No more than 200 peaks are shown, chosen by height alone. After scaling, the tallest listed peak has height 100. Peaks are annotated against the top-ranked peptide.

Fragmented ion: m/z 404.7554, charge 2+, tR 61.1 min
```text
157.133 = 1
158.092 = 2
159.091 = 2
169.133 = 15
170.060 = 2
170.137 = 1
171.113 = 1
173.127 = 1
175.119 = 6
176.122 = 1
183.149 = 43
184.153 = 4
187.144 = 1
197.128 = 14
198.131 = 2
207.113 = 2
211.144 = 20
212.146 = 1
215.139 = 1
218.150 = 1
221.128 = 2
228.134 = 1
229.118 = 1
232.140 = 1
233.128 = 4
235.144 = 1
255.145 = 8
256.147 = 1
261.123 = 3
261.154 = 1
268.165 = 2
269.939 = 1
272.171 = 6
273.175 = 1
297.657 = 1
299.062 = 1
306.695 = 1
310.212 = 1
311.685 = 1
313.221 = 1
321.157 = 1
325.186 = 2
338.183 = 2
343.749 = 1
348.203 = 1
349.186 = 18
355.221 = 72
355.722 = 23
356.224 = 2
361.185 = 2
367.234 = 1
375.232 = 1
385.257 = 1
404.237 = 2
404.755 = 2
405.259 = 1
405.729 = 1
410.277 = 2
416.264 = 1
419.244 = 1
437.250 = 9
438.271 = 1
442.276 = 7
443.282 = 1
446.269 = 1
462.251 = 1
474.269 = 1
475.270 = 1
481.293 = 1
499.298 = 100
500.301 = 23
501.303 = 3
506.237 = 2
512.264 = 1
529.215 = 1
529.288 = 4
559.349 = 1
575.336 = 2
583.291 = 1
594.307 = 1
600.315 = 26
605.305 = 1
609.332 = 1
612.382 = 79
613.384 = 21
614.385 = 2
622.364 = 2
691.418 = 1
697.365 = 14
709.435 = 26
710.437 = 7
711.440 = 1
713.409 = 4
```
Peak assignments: 158.09 = y1-NH3; 169.13 = a2; 170.14 = a2 isotope; 171.11 = int(LG); 175.12 = y1; 176.12 = y1 isotope; 183.15 = int(PL-CO); 184.15 = int(PL-CO) isotope; 197.13 = b2; 198.13 = b2 isotope; 211.14 = int(PL); 212.15 = int(PL) isotope; 228.13 = int(LGG); 255.15 = y2-NH3; 256.15 = y2-NH3 isotope; 268.17 = int(PLG); 272.17 = y2; 273.18 = y2 isotope; 306.70 = y6 2+; 310.21 = b3; 325.19 = int(PLGG); 355.22 = y7 2+; 355.72 = y7 2+ isotope; 356.22 = y7 2+ 2nd isotope; 367.23 = b4; 385.26 = y3; 404.76 = prec 2+; 405.26 = prec 2+ isotope; 438.27 = int(PLGGI); 442.28 = y4; 443.28 = y4 isotope; 499.30 = y5; 500.30 = y5 isotope; 501.30 = y5 2nd isotope; 612.38 = y6; 613.38 = y6 isotope; 614.39 = y6 2nd isotope; 709.44 = y7; 710.44 = y7 isotope; 711.44 = y7 2nd isotope
Peptide call: VPLGGIPR (99%)
Mods: none; Precursor error: -0.5 ppm; Intensity explained: 79%; Source protein: KaiC domain-containing protein (aq_204, O66582); Species: Aquifex aeolicus; Measured neutral mass: 807.496 Da; Order taken from the database: none

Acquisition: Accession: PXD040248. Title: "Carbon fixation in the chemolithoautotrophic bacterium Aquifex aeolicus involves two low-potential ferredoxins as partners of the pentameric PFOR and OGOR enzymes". This sample is of Aquifex aeolicus origin. Experimental condition: strain: VF5; material: cells; medium: SME mineral medium with thiosulfate under H2/CO2; time: late exponential phase; extract: total protein extract (5% SDS), S-Trap digestion. Proteins were cut into peptides with trypsin. MS2 spectra: HCD, acquired on Q Exactive.